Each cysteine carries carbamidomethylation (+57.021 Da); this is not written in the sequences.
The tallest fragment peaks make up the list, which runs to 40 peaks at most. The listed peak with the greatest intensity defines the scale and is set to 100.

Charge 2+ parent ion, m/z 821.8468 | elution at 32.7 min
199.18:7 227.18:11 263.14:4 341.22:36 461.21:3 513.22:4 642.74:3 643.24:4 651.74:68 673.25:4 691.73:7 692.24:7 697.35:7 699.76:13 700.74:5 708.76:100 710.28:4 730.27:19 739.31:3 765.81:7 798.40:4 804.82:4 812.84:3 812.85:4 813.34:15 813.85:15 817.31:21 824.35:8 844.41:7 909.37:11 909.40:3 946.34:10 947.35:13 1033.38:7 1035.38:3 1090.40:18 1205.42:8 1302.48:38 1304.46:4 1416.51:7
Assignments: 513.22 -> y5; 673.25 -> y6 +C; 730.27 -> y7 +G; 817.31 -> y8 +S; 946.34 -> y9 +E; 1033.38 -> y10 +S; 1090.40 -> y11 +G; 1205.42 -> y12 +D; 1302.48 -> y13 +P; 651.74 -> y13++; 1416.51 -> y14 +N; 708.76 -> y14++; 227.18 -> b2 +LI; 341.22 -> b3 +N; 697.35 -> b7; 642.74 -> y13-H2O++; 699.76 -> y14-H2O++; 199.18 -> a2; 812.85 -> parent-H2O++; 813.34 -> parent-NH3++; 643.24 -> y13-H2O++ 13C
Peptide: LINPDGSESGCGGWGH
Match confidence: near certain, 99%
Modifications: only the fixed ones | Molecular formula: C68H99N21O25S | Precursor error: -3.1 ppm | Cleavages seen: 10 of 15 | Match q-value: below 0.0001 | Protein's organism: Homo sapiens

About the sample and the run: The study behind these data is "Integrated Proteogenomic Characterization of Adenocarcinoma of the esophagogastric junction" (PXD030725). Organism: Homo sapiens. Experimental condition: material: esophagogastric junction tissue. Proteolysis: trypsin. Which instrument? autoflex.